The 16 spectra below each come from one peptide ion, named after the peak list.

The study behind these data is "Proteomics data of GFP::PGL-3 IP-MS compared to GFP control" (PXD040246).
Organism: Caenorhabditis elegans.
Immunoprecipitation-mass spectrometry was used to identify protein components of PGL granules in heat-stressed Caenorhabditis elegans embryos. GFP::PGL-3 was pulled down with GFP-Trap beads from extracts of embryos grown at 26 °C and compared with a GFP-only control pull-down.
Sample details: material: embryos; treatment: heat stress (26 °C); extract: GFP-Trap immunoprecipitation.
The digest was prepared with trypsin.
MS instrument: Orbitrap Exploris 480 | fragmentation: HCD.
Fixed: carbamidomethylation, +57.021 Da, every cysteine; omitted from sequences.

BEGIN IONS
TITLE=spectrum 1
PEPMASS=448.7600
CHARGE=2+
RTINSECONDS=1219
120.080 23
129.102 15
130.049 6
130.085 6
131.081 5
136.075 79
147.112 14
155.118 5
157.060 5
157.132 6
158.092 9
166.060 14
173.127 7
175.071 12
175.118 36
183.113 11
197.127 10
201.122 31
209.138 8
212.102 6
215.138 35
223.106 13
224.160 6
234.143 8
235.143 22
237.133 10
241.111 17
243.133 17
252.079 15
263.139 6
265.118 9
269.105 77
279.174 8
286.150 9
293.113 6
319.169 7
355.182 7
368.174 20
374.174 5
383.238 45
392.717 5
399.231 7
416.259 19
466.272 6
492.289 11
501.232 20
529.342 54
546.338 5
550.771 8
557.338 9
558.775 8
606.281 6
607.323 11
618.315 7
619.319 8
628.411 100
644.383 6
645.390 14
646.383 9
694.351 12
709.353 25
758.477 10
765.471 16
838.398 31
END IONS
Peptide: MHVLIQR (prob. 0.99)
Peak assignments: 175.118 (y1), 416.259 (y3), 529.342 (y4), 628.411 (y5), 765.471 (y6), 383.238 (y6²⁺), 269.105 (b2), 368.174 (b3), 158.092 (y1-NH3), 286.150 (y2-NH3), 399.231 (y3-NH3), 241.111 (a2)

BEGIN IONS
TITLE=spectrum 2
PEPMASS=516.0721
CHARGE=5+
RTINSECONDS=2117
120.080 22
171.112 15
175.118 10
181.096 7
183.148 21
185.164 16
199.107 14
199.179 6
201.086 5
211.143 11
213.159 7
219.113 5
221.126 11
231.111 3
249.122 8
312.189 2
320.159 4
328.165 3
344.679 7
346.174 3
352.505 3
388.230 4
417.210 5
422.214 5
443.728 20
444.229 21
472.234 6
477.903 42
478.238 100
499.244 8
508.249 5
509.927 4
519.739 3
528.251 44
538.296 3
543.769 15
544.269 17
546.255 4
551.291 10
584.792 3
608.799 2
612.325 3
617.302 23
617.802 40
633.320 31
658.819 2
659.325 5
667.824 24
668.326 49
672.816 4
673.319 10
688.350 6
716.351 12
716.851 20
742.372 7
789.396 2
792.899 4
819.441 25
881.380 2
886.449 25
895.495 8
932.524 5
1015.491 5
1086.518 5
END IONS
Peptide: LLNREPTAPTFAPIPDRPYHDR (prob. 0.90)
Peak assignments: 175.118 (y1), 422.214 (y6²⁺), 528.251 (y8²⁺), 352.505 (y8³⁺), 584.792 (y9²⁺), 633.320 (y10²⁺), 742.372 (y12²⁺), 792.899 (y13²⁺), 895.495 (b8), 519.739 (y8-NH3²⁺), 538.296 (b10-H2O²⁺), 612.325 (b11-NH3²⁺), 199.179 (a2), 120.080 (imm(F))

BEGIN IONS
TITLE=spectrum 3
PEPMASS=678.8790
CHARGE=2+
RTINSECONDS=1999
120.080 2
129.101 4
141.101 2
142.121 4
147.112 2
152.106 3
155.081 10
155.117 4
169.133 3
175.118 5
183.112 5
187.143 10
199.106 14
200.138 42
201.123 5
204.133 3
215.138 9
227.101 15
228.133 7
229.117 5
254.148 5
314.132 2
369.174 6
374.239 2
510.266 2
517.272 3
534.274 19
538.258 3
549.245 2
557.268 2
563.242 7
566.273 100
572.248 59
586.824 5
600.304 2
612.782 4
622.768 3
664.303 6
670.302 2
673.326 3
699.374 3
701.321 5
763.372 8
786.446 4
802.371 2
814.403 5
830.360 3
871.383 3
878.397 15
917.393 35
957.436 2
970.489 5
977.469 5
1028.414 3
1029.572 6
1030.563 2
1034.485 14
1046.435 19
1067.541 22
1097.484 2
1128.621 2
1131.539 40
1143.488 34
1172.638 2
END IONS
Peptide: EVVGSVGNQIGIGK (prob. 0.90)
Peak assignments: 147.112 (y1), 204.133 (y2), 374.239 (y4), 786.446 (y8), 1029.572 (y11), 1128.621 (y12), 229.117 (b2), 129.101 (y1-H2O), 201.123 (a2)

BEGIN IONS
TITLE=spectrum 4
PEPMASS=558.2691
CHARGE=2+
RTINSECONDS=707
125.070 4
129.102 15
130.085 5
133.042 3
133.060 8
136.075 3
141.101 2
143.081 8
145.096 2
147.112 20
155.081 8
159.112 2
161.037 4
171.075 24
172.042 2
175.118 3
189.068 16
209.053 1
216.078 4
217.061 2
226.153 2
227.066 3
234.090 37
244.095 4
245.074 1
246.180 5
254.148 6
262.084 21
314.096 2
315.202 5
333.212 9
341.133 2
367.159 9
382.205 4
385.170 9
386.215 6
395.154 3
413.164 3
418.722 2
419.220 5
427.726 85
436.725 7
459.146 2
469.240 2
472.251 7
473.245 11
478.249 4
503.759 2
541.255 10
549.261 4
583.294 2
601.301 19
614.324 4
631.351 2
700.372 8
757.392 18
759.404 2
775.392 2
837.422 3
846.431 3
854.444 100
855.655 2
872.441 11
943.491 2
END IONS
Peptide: CTPGVQSPNR (prob. 0.99)
Peak assignments: 175.118 (y1), 386.215 (y3), 473.245 (y4), 601.301 (y5), 700.372 (y6), 757.392 (y7), 854.444 (y8), 427.726 (y8²⁺), 478.249 (y9²⁺), 262.084 (b2), 583.294 (y5-H2O), 837.422 (y8-NH3), 418.722 (y8-H2O²⁺), 469.240 (y9-H2O²⁺), 133.042 (a1), 234.090 (a2), 549.261 (precursor-H2O²⁺), 155.081 (internal PG), 254.148 (internal PGV), 382.205 (internal PGVQ)

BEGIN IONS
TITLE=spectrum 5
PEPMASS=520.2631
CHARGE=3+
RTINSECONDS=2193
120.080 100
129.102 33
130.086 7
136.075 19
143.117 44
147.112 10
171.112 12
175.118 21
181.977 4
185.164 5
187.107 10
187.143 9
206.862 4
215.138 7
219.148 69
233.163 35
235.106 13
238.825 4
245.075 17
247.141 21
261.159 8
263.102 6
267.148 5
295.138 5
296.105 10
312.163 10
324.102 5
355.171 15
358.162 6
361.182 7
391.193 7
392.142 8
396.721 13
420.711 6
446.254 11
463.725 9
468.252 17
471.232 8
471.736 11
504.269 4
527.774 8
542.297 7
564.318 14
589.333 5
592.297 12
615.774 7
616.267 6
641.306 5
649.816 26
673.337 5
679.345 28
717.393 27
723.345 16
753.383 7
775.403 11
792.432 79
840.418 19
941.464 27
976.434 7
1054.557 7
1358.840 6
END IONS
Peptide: LFDELTSTYKGER (prob. 0.99)
Peak assignments: 175.118 (y1), 361.182 (y3), 753.383 (y6), 840.418 (y7), 420.711 (y7²⁺), 941.464 (y8), 471.232 (y8²⁺), 1054.557 (y9), 527.774 (y9²⁺), 592.297 (y10²⁺), 649.816 (y11²⁺), 723.345 (y12²⁺), 261.159 (b2), 641.306 (y11-NH3²⁺), 233.163 (a2), 392.142 (internal FDE), 120.080 (imm(F)), 136.075 (imm(Y))

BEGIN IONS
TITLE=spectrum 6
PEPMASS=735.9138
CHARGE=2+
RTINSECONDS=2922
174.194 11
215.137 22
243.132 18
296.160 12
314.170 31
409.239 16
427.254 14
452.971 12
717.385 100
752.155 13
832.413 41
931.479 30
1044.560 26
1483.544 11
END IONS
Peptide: EIALLVDPGVTSTR (prob. 0.90)
Peak assignments: 717.385 (y7), 832.413 (y8), 931.479 (y9), 1044.560 (y10), 243.132 (b2), 314.170 (b3), 427.254 (b4), 296.160 (b3-H2O), 409.239 (b4-H2O), 215.137 (a2)

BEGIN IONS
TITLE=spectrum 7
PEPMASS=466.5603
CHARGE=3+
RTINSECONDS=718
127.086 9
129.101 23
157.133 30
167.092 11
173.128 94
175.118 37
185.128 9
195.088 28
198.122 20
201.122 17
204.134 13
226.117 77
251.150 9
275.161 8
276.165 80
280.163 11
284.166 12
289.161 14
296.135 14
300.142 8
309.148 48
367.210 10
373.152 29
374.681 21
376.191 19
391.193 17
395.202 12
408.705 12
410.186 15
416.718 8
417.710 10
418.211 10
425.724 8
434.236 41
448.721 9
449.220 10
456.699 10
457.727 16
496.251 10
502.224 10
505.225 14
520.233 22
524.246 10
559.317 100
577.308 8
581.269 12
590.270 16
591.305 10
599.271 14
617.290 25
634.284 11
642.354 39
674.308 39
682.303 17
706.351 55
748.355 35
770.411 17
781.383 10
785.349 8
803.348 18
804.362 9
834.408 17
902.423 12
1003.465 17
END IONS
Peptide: TVGHTVEGPEDTR (prob. 0.99)
Peak assignments: 175.118 (y1), 276.165 (y2), 391.193 (y3), 520.233 (y4), 617.290 (y5), 309.148 (y5²⁺), 674.308 (y6), 803.348 (y7), 902.423 (y8), 1003.465 (y9), 599.271 (y11²⁺), 201.122 (b2), 395.202 (b4), 496.251 (b5), 781.383 (b8), 502.224 (y4-H2O), 300.142 (y5-H2O²⁺), 785.349 (y7-H2O), 590.270 (y11-H2O²⁺), 577.308 (b6-H2O), 289.161 (b6-H2O²⁺), 706.351 (b7-H2O), 173.128 (a2), 367.210 (a4), 167.092 (internal GH-CO), 195.088 (internal GH), 296.135 (internal GHT)

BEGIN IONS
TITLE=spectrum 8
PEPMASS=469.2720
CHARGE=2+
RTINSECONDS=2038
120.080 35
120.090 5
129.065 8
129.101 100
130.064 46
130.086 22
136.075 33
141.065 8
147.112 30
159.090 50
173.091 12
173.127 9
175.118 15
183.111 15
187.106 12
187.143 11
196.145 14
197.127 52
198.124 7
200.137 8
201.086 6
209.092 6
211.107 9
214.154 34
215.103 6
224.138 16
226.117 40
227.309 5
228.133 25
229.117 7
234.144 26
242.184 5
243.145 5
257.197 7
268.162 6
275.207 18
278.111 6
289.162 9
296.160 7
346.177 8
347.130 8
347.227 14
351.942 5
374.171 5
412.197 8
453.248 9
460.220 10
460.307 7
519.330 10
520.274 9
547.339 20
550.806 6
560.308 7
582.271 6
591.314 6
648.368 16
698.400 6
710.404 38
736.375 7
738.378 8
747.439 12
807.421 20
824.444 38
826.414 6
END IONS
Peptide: INYSLLSK (prob. 0.99)
Peak assignments: 147.112 (y1), 234.144 (y2), 347.227 (y3), 460.307 (y4), 547.339 (y5), 710.404 (y6), 824.444 (y7), 228.133 (b2), 591.314 (b5), 129.101 (y1-H2O), 130.086 (y1-NH3), 807.421 (y7-NH3), 211.107 (b2-NH3), 374.171 (b3-NH3), 460.220 (b4-H2O), 200.137 (a2), 136.075 (imm(Y))

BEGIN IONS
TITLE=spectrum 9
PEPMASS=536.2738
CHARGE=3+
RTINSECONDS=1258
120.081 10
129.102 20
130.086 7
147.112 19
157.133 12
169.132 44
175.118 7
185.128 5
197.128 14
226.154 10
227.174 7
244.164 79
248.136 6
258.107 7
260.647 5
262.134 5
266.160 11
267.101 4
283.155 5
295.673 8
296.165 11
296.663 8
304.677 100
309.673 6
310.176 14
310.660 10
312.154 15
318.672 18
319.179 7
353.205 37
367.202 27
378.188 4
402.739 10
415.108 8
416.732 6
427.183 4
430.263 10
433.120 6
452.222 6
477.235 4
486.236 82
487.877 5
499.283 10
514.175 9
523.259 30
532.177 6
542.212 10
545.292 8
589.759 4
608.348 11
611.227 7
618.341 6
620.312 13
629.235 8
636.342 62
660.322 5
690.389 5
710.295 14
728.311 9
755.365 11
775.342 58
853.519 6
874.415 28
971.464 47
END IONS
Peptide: HKGEALPVDDDSVPK (prob. 0.99)
Peak assignments: 147.112 (y1), 244.164 (y2), 430.263 (y4), 545.292 (y5), 660.322 (y6), 775.342 (y7), 874.415 (y8), 971.464 (y9), 486.236 (y9²⁺), 266.160 (b2), 452.222 (b4), 523.259 (b5), 262.134 (b5²⁺), 636.342 (b6), 318.672 (b6²⁺), 367.202 (b7²⁺), 416.732 (b8²⁺), 129.102 (y1-H2O), 130.086 (y1-NH3), 226.154 (y2-H2O), 477.235 (y9-H2O²⁺), 309.673 (b6-H2O²⁺), 608.348 (a6), 157.133 (internal AL-CO), 169.132 (internal PV-CO), 185.128 (internal AL), 197.128 (internal PV), 258.107 (internal GEA), 312.154 (internal PVD), 427.183 (internal PVDD), 433.120 (internal DDDS), 629.235 (internal PVDDDS)

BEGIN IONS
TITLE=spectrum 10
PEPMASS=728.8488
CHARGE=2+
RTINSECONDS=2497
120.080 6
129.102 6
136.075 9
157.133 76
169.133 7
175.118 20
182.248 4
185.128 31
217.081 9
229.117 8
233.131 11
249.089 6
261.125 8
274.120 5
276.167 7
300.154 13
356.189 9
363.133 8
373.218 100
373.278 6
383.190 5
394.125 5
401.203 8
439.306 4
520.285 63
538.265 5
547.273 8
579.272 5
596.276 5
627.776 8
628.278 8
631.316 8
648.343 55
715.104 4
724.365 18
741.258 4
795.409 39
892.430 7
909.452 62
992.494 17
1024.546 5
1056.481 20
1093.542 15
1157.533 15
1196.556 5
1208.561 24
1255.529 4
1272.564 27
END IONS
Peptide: ALDTM(ox)NFQFPTR (prob. 0.99)
Peak assignments: 175.118 (y1), 276.167 (y2), 373.218 (y3), 520.285 (y4), 648.343 (y5), 795.409 (y6), 909.452 (y7), 1056.481 (y8), 1157.533 (y9), 579.272 (y9²⁺), 1272.564 (y10), 185.128 (b2), 300.154 (b3), 401.203 (b4), 356.189 (y3-NH3), 631.316 (y5-NH3), 892.430 (y7-NH3), 992.494 (y8-CH4SO), 1093.542 (y9-CH4SO), 547.273 (y9-CH4SO²⁺), 1208.561 (y10-CH4SO), 1255.529 (y10-NH3), 627.776 (y10-H2O²⁺), 628.278 (y10-NH3²⁺), 383.190 (b4-H2O), 157.133 (a2), 217.081 (internal DT), 229.117 (internal LD), 249.089 (internal TM(ox)), 363.133 (internal TM(ox)N), 120.080 (imm(F))

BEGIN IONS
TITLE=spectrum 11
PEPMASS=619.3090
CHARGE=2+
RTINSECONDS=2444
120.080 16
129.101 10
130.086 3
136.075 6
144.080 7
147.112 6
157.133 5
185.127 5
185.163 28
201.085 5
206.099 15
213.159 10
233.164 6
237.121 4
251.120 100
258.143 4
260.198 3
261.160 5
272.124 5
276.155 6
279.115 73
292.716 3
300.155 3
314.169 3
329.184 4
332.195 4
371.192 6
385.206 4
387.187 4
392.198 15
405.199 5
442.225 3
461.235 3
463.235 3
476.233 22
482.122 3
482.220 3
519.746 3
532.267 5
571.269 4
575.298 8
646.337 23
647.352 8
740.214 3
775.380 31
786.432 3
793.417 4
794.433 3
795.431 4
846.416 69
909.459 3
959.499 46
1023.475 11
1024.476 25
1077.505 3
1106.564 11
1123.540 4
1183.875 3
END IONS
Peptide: MFIAEAVAEEK (prob. 0.99)
Peak assignments: 147.112 (y1), 276.155 (y2), 405.199 (y3), 476.233 (y4), 575.298 (y5), 646.337 (y6), 775.380 (y7), 846.416 (y8), 959.499 (y9), 1106.564 (y10), 279.115 (b2), 392.198 (b3), 463.235 (b4), 129.101 (y1-H2O), 130.086 (y1-NH3), 258.143 (y2-H2O), 387.187 (y3-H2O), 251.120 (a2), 157.133 (internal IA-CO), 185.127 (internal IA), 201.085 (internal AE), 233.164 (internal FI-CO), 261.160 (internal FI), 272.124 (internal AEA), 300.155 (internal EAV), 314.169 (internal IAE), 332.195 (internal FIA), 371.192 (internal AEAV), 385.206 (internal IAEA), 461.235 (internal FIAE), 120.080 (imm(F))

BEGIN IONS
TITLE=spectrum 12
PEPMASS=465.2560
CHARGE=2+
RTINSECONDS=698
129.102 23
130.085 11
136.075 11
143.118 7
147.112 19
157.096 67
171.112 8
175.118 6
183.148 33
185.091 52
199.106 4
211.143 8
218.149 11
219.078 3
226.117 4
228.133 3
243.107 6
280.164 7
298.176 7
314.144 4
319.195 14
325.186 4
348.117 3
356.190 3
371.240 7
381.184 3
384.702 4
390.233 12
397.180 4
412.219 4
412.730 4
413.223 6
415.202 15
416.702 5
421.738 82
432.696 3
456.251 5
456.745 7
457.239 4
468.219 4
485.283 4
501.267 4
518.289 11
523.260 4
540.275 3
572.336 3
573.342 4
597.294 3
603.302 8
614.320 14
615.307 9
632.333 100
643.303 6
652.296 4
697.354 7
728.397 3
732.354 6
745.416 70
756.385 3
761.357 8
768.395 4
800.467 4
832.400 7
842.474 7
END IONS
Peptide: SPINQATAK (prob. 0.99)
Peak assignments: 147.112 (y1), 218.149 (y2), 319.195 (y3), 390.233 (y4), 518.289 (y5), 632.333 (y6), 745.416 (y7), 842.474 (y8), 421.738 (y8²⁺), 185.091 (b2), 298.176 (b3), 412.219 (b4), 540.275 (b5), 129.102 (y1-H2O), 130.085 (y1-NH3), 501.267 (y5-NH3), 614.320 (y6-H2O), 615.307 (y6-NH3), 728.397 (y7-NH3), 412.730 (y8-H2O²⁺), 413.223 (y8-NH3²⁺), 280.164 (b3-H2O), 157.096 (a2), 456.251 (precursor-H2O²⁺), 456.745 (precursor-NH3²⁺), 183.148 (internal PI-CO), 211.143 (internal PI), 228.133 (internal IN), 243.107 (internal NQ), 314.144 (internal NQA), 325.186 (internal PIN), 356.190 (internal INQ)

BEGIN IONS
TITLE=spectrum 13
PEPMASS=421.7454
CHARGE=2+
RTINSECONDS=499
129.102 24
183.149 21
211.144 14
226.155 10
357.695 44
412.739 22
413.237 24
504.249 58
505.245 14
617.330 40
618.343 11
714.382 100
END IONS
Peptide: KPIGASNR (prob. 0.90)
Peak assignments: 504.249 (y5), 617.330 (y6), 714.382 (y7), 357.695 (y7²⁺), 226.155 (b2), 412.739 (precursor-H2O²⁺), 183.149 (internal PI-CO), 211.144 (internal PI), 413.237 (precursor-H2O²⁺ M+1)

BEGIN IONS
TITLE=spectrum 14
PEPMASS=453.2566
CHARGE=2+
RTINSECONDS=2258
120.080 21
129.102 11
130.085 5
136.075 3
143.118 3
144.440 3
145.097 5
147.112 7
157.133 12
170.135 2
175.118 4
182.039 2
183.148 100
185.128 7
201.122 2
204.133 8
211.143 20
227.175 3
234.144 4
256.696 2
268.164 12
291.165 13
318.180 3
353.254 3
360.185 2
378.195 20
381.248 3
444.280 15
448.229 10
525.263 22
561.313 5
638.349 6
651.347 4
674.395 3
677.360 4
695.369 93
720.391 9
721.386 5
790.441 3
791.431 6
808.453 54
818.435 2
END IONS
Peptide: PLGLFSSGK (prob. 0.99)
Peak assignments: 147.112 (y1), 204.133 (y2), 291.165 (y3), 378.195 (y4), 525.263 (y5), 638.349 (y6), 695.369 (y7), 808.453 (y8), 211.143 (b2), 268.164 (b3), 381.248 (b4), 129.102 (y1-H2O), 130.085 (y1-NH3), 360.185 (y4-H2O), 677.360 (y7-H2O), 790.441 (y8-H2O), 791.431 (y8-NH3), 183.148 (a2), 353.254 (a4), 318.180 (internal GLF), 120.080 (imm(F))

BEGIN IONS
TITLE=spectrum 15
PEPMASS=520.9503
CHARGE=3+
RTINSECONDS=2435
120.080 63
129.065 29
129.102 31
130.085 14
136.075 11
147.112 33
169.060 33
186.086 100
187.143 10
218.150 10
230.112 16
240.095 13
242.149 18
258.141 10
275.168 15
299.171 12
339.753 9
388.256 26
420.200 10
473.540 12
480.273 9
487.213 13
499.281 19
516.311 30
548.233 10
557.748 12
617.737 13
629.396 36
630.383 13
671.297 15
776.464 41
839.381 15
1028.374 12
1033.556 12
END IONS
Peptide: GQITQEQFLQLQK (prob. 0.99)
Peak assignments: 147.112 (y1), 275.168 (y2), 388.256 (y3), 516.311 (y4), 629.396 (y5), 776.464 (y6), 1033.556 (y8), 186.086 (b2), 299.171 (b3), 129.102 (y1-H2O), 130.085 (y1-NH3), 258.141 (y2-NH3), 499.281 (y4-NH3), 169.060 (b2-NH3), 230.112 (internal TQ), 242.149 (internal QI), 487.213 (internal TQEQ), 120.080 (imm(F))

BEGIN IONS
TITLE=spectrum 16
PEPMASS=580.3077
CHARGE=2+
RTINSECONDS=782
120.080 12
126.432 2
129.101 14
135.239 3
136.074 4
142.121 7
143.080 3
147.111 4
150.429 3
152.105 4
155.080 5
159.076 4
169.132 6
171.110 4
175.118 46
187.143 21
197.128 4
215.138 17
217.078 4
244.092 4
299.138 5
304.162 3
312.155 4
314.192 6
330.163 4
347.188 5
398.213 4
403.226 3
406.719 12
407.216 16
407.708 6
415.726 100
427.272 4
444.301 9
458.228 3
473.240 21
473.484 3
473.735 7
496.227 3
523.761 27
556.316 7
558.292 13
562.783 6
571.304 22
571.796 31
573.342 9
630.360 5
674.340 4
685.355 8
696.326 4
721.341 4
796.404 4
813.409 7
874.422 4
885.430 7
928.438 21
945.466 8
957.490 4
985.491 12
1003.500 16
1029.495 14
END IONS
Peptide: LTDQEELRR (prob. 0.99)
Peak assignments: 175.118 (y1), 444.301 (y3), 573.342 (y4), 415.726 (y6²⁺), 945.466 (y7), 473.240 (y7²⁺), 523.761 (y8²⁺), 215.138 (b2), 330.163 (b3), 458.228 (b4), 985.491 (b8), 314.192 (y2-NH3), 427.272 (y3-NH3), 556.316 (y4-NH3), 685.355 (y5-NH3), 813.409 (y6-NH3), 406.719 (y6-H2O²⁺), 407.216 (y6-NH3²⁺), 928.438 (y7-NH3), 1029.495 (y8-NH3), 197.128 (b2-H2O), 312.155 (b3-H2O), 187.143 (a2), 957.490 (a8), 571.304 (precursor-H2O²⁺), 571.796 (precursor-NH3²⁺), 244.092 (internal DQ)